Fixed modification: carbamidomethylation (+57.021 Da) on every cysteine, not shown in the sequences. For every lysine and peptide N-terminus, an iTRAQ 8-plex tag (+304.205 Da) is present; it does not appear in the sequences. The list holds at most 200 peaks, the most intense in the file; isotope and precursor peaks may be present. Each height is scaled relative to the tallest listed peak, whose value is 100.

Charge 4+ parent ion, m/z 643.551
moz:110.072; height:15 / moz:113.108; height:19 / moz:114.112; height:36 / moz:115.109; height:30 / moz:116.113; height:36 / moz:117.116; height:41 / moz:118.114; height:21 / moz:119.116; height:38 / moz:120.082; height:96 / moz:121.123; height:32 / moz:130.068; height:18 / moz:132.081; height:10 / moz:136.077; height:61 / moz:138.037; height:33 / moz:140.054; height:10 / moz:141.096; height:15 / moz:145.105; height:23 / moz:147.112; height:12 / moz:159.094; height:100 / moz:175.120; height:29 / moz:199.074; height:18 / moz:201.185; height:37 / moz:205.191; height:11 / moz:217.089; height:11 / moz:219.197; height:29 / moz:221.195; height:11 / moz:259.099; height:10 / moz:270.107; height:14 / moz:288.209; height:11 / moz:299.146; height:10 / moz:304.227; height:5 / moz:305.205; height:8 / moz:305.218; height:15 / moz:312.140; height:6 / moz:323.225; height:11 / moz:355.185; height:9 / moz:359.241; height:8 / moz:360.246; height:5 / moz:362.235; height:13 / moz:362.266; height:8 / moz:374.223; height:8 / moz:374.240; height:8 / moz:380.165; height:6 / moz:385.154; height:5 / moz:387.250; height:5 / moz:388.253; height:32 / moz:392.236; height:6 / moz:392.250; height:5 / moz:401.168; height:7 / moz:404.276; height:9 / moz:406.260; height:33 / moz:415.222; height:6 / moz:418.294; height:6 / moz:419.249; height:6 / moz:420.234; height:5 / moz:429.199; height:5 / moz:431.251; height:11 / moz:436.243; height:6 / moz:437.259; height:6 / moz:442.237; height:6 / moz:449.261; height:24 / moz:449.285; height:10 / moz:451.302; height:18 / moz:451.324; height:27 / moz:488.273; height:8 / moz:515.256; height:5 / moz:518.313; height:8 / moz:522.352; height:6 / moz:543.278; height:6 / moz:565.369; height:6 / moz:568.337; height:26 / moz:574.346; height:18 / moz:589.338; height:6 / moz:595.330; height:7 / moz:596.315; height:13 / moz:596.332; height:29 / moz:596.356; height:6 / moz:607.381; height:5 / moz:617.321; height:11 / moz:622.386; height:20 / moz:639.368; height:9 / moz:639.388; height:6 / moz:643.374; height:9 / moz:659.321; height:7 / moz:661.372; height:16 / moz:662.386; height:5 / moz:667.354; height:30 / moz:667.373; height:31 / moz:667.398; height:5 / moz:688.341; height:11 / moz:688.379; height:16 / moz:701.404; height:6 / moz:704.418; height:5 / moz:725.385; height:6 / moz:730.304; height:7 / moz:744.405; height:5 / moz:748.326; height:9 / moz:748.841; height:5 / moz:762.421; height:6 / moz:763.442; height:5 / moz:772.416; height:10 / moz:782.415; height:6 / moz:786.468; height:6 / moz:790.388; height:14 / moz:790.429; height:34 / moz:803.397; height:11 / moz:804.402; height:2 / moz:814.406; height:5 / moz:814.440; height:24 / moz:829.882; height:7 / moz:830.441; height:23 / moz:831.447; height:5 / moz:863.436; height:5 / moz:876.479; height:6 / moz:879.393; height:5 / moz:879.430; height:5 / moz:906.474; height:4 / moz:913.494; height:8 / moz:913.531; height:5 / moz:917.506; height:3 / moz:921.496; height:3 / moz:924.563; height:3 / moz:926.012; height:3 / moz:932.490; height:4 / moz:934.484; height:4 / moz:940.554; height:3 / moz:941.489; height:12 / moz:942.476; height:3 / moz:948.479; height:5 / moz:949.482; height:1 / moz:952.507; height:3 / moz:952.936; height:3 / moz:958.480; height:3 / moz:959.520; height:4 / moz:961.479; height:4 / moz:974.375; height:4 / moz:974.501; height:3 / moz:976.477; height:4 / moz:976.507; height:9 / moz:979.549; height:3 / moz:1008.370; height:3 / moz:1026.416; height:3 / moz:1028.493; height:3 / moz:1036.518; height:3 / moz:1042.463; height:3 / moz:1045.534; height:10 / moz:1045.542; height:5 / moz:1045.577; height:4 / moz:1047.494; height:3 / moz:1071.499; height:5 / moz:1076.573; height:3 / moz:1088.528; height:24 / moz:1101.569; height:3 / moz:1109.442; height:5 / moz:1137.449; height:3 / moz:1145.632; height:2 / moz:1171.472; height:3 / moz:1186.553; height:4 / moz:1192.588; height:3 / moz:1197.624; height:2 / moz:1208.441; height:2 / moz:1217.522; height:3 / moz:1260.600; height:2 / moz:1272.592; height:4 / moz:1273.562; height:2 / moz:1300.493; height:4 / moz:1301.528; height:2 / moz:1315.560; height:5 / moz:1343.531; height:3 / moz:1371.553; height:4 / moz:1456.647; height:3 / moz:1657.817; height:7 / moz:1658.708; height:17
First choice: SGFAFVYYEDERDAEEAIR
Assignment confidence: 99%
Modified residues: only the fixed ones
Chemical formula: C108[13C]7H167N28[15N]O38
Theoretical neutral mass: 2570.2232 Da
Explained intensity: 32%
Cleavages seen: 13 of 18
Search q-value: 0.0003
Taxon: Arachis hypogaea
Assignments: y1 +R = 175.120 | y3 +AI = 359.241 | y4 +E = 488.273 | y5 +E = 617.321 | y7 +DA = 803.397 | y9 +ER = 1088.528 | y12++ +YED = 748.326 | y13 +Y = 1658.708 | y13++ = 829.882 | y14++ +V = 879.393 | y15++ +F = 952.936 | b1 +S = 392.236 | b2 +G = 449.261 | b3 +F = 596.332 | b4 +A = 667.373 | b5 +F = 814.440 | b6 +V = 913.494 | b7 +Y = 1076.573 | b15++ = 1042.463 | y8-H2O = 941.489 | y8-NH3 = 942.476 | y9-NH3 = 1071.499 | y11-NH3 = 1315.560 | b2-H2O = 431.251 | a3 = 568.337 | internal AEEA = 401.168 | Imm-Y = 136.077 | reporter ion = 113.108 | reporter ion = 114.112 | reporter ion = 115.109 | reporter ion = 116.113 | reporter ion = 117.116 | reporter ion = 118.114 | reporter ion = 119.116 | reporter ion = 121.123 | y7 isotope = 804.402

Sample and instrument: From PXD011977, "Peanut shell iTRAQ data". Sample origin: Arachis hypogaea. The sample: run type: fraction series; material: shell; extract: high-pH reversed-phase peptide fraction; itraq channels: mixed treatment conditions. Digestion of the proteins employed trypsin. Instrument: TripleTOF 5600.